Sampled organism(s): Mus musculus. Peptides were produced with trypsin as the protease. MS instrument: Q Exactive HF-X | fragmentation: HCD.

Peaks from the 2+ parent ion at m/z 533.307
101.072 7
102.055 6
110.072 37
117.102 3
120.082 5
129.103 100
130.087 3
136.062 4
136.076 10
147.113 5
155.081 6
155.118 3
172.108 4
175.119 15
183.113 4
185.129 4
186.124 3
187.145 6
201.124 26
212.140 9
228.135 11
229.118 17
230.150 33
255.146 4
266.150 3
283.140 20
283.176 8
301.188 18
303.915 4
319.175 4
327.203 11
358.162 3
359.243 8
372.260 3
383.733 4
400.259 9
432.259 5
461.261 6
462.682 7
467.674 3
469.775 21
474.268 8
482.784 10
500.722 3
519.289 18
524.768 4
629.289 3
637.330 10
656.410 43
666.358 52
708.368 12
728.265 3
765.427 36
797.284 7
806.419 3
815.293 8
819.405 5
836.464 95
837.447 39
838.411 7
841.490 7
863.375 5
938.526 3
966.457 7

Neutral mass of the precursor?
Neutral mass = 2 × (m/z − 1.00728) = 1064.599 Da.

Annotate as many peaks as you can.
175.119: y1+ +R, 319.175: y3+ +SG, 432.259: y4+ +I, 519.289: y5+ +S, 666.358: y6+ +F, 765.427: y7+ +V, 836.464: y8+ +A, 482.784: y9++ +K, 230.150: b2+ +TK, 301.188: b3+ +A, 400.259: b4+ +V, 474.268: y9-NH3++, 212.140: b2-H2O+, 283.176: b3-H2O+, 372.260: a4+, 120.082: immonium F

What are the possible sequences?
1) TKAVFSISGR [99%]
Probably co-isolated: VEEAYDLAR (2+, m/z 533.27): 229.118: b2+, 358.162: b3+, 359.243: y3+, 637.330: y5+, 708.368: y6+, 966.457: y8+